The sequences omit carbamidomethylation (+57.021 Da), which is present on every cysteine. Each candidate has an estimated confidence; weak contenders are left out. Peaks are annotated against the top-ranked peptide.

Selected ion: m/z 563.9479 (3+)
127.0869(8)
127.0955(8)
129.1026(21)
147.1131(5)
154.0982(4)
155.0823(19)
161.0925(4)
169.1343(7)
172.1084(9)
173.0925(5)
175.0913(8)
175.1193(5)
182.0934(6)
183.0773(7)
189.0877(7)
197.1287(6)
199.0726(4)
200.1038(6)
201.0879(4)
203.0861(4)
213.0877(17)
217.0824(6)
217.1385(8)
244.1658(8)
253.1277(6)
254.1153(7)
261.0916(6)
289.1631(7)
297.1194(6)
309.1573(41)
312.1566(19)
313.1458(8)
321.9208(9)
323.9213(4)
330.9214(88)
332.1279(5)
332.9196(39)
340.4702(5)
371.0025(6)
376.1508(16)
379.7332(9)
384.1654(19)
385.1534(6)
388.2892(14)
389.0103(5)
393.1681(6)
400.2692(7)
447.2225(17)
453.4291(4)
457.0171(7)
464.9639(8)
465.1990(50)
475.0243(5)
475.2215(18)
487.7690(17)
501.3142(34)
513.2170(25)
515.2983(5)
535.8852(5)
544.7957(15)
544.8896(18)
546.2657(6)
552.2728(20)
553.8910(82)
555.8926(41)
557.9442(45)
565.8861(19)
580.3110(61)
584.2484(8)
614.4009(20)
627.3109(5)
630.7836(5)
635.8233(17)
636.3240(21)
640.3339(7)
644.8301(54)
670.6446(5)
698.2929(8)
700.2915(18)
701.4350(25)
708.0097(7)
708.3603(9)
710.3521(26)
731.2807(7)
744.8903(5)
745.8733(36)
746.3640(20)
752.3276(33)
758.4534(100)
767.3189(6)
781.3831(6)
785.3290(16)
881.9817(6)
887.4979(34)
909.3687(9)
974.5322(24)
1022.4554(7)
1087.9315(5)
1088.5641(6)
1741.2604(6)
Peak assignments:
| m/z | ion |
|---|---|
| 147.1131 | y1 +K |
| 244.1658 | y2 +P |
| 400.2692 | y3 +R |
| 501.3142 | y4 +T |
| 614.4009 | y5 +L |
| 701.4350 | y6 +S |
| 758.4534 | y7 +G |
| 379.7332 | y7²⁺ |
| 887.4979 | y8 +E |
| 974.5322 | y9 +S |
| 487.7690 | y9²⁺ |
| 1088.5641 | y10 +N |
| 544.7957 | y10²⁺ |
| 580.3110 | y11²⁺ +A |
| 644.8301 | y12²⁺ +E |
| 710.3521 | y13²⁺ +M |
| 745.8733 | y14²⁺ +A |
| 781.3831 | y15²⁺ +A |
| 200.1038 | b2 +QA |
| 129.1026 | y1-H2O |
| 635.8233 | y12-H2O²⁺ |
| 636.3240 | y12-NH3²⁺ |
| 182.0934 | b2-H2O |
| 183.0773 | b2-NH3 |
| 253.1277 | b3-H2O |
| 254.1153 | b3-NH3 |
| 384.1654 | b4-H2O |
| 385.1534 | b4-NH3 |
| 513.2170 | b5-H2O |
| 584.2484 | b6-H2O |
| 698.2929 | b7-H2O |
| 785.3290 | b8-H2O |
| 172.1084 | a2 |
| 557.9442 | p-H2O³⁺ |
| 173.0925 | int. EA-CO |
| 175.0913 | int. AM-CO |
| 189.0877 | int. SE-CO |
| 199.0726 | int. SE-H2O |
| 201.0879 | int. EA |
| 203.0861 | int. AM |
| 217.0824 | int. SE |
| 261.0916 | int. ME |
| 332.1279 | int. AME |
Assignment: QAAMEANSEGSLTRPK, 0.99
PTMs: none; Theoretical neutral mass: 1688.8152 Da; Intensity explained: 48%; Bonds covered: 15 of 15; Organism: Homo sapiens; Observed mass: 1688.822 Da; Residues the ladder does not order: none

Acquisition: The analysed material came from Homo sapiens. Fragmentation type: HCD.